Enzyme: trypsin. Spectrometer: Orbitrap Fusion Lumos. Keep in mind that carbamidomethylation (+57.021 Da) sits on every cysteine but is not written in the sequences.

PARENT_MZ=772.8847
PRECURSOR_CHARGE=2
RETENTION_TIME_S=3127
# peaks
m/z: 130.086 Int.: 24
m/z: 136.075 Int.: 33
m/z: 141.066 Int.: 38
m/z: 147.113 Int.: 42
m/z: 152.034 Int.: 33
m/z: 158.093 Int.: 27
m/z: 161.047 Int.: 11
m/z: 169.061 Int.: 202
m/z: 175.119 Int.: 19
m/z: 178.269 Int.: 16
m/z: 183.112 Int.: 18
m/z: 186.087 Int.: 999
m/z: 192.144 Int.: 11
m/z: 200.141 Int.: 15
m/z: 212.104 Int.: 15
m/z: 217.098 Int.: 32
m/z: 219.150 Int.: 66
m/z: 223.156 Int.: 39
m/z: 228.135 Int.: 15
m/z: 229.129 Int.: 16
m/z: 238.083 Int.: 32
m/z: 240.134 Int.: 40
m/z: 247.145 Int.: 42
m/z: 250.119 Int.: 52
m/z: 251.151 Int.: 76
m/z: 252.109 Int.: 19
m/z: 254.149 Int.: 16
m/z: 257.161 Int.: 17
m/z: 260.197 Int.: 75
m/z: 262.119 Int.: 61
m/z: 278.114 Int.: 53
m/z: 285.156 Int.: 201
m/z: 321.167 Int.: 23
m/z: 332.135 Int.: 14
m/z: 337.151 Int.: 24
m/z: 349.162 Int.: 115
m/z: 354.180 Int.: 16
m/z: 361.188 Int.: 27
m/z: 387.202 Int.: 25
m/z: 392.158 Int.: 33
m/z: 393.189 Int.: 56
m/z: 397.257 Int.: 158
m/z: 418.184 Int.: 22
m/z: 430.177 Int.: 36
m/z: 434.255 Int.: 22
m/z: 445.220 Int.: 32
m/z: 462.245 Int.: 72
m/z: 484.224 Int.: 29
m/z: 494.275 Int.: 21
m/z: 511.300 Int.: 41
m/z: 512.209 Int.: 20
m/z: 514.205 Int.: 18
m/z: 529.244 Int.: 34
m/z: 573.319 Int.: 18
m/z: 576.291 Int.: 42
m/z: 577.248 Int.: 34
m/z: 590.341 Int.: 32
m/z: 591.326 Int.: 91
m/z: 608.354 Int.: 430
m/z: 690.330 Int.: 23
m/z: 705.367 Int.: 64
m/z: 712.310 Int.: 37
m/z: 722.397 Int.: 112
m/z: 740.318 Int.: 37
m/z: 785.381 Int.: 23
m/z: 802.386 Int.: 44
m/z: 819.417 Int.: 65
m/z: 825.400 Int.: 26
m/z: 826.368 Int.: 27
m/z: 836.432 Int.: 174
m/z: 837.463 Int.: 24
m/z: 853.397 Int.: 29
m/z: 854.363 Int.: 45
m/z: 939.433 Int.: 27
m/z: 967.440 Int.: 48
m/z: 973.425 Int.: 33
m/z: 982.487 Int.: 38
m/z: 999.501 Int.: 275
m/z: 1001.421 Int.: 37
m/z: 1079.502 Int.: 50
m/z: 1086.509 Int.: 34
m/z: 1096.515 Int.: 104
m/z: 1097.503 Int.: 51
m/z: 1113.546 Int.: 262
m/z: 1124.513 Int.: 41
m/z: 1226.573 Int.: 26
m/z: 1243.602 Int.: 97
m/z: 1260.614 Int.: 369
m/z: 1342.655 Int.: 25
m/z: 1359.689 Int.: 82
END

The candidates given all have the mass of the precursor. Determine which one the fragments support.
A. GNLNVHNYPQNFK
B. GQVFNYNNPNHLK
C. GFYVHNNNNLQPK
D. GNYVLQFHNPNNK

B
Counting the matched b and y ions gives 3 for A, 13 for B, 1 for C and 1 for D.

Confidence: near certain, 99%
Annotated peaks:
  147.113 y(1)
  260.197 y(2)
  397.257 y(3)
  511.300 y(4)
  608.354 y(5)
  722.397 y(6)
  836.432 y(7)
  999.501 y(8)
  1113.546 y(9)
  1260.614 y(10)
  1359.689 y(11)
  186.087 b(2)
  285.156 b(3)
  130.086 y(1)-17
  494.275 y(4)-17
  591.326 y(5)-17
  705.367 y(6)-17
  819.417 y(7)-17
  982.487 y(8)-17
  1096.515 y(9)-17
  1243.602 y(10)-17
  1342.655 y(11)-17
  169.061 b(2)-17
  529.244 b(5)-17
  158.093 a(2)
  257.161 a(3)
  200.141 int(QV-28)
  212.104 int(NP)
  219.150 int(VF-28)
  223.156 int(HL-28)
  228.135 int(QV)
  247.145 int(VF)
  250.119 int(NY-28)
  251.151 int(HL)
  252.109 int(NH)
  262.119 int(FN)
  278.114 int(NY)
  349.162 int(PNH)
  361.188 int(VFN)
  392.158 int(NYN)
  462.245 int(PNHL)
  136.075 immonium Y